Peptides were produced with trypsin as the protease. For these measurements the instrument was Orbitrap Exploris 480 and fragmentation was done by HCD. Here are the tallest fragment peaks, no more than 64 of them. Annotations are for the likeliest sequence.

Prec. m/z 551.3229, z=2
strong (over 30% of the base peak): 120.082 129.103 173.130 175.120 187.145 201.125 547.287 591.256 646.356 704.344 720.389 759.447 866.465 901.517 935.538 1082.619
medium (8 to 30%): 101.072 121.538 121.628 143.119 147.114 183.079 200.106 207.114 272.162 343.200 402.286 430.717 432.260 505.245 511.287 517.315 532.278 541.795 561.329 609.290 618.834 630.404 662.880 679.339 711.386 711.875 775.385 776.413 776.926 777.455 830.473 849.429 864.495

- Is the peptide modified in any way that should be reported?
  None to report.

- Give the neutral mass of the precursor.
  Taking the proton mass 1.00728 off the m/z and then multiplying by 2 gives 1100.631 Da.

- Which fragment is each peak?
  173.130 → a2
175.120 → y1
201.125 → b2
272.162 → b3
343.200 → b4
432.260 → y4
547.287 → y5
646.356 → y6
759.447 → y7
830.473 → y8
901.517 → y9

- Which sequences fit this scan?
  SLAALVDVTGR (high, 99%)

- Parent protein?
  Sensory/regulatory protein RpfC (C3Y92_08115, A0A4P6HJY6, Solidesulfovibrio carbinolicus), residues 118 to 128.